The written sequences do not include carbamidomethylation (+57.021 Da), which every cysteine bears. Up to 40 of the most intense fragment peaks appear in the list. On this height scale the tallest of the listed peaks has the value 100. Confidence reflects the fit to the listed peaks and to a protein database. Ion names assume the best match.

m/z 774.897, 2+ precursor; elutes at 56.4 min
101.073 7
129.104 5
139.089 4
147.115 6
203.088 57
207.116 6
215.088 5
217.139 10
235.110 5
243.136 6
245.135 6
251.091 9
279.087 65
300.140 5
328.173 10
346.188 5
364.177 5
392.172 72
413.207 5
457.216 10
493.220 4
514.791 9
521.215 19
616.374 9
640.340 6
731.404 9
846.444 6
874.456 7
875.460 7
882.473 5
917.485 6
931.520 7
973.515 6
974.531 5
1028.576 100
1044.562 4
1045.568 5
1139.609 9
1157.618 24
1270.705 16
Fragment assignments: 129.104 -> y(1)-H2O, 147.115 -> y(1), 215.088 -> b(2)-CH4SO, 217.139 -> internal ML-CO, 243.136 -> internal LE, 245.135 -> internal ML, 251.091 -> a(2), 279.087 -> b(2), 328.173 -> b(3)-CH4SO, 364.177 -> a(3), 392.172 -> b(3), 413.207 -> internal PSID, 457.216 -> b(4)-CH4SO, 493.220 -> a(4), 514.791 -> y(9)++, 521.215 -> b(4), 616.374 -> y(5), 640.340 -> internal PSIDNL, 731.404 -> y(6), 931.520 -> y(8), 1028.576 -> y(9), 1139.609 -> y(10)-H2O, 1157.618 -> y(10), 1270.705 -> y(11)
Candidate: M[+15.9949]MLEPSIDNLLEK, probability 60%; or MM[+15.9949]LEPSIDNLLEK, probability 40%
Protein match: DNA-directed RNA polymerase subunit omega (rpoZ, A0AAW9K9V3) | Species: Carnobacterium maltaromaticum | Measured neutral mass: 1547.779 Da

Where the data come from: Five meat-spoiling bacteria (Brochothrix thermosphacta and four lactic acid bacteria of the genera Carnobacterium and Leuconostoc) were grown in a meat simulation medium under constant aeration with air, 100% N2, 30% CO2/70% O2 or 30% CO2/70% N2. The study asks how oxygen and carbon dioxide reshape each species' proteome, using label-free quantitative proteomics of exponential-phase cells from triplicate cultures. Sample conditions: material: bacterial cells; medium: meat simulation medium; time: exponential growth phase. Digestion was done with trypsin. Peptides were fragmented with HCD and the spectra were recorded on Q Exactive HF-X.